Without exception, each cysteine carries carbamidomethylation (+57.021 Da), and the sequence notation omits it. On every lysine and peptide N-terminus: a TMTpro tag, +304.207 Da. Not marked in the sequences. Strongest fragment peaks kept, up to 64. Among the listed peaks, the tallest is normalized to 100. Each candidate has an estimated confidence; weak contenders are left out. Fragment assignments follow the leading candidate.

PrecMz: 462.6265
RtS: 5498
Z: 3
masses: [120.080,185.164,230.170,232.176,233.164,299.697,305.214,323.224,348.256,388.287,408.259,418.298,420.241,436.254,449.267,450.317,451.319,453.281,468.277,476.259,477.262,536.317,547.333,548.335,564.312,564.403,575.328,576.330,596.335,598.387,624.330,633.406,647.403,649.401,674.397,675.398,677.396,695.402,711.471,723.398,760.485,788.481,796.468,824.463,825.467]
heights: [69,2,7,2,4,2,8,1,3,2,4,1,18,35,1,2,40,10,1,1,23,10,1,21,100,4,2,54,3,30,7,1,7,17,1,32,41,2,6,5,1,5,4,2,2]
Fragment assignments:
F immonium: 120.080
y2^2: 299.697
intact tag: 305.214
b1: 420.241
a2: 449.267
y1: 451.319
b2: 477.262
a3: 548.335
b3: 576.330
y2: 598.387
a4: 647.403
b4: 675.398
y3: 711.471
a5: 760.485
b5: 788.481
Call: DGVVLFK
Confidence: near certain
Precursor mass error: +0.1 ppm
Matched intensity: 53%
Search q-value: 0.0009
Protein match: Protein disulfide-isomerase (P4hb, P09103)
Residues: 203-209
Species: Mus musculus
Observed mass: 1384.858 Da

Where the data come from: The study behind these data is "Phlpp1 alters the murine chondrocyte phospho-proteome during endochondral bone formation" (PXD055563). The material is from Mus musculus. Experimental condition: material: chondrocytes; extract: total protein (unenriched); fraction: 12. The enzyme used for digestion was trypsin. Note that the instrument was Orbitrap Fusion Lumos.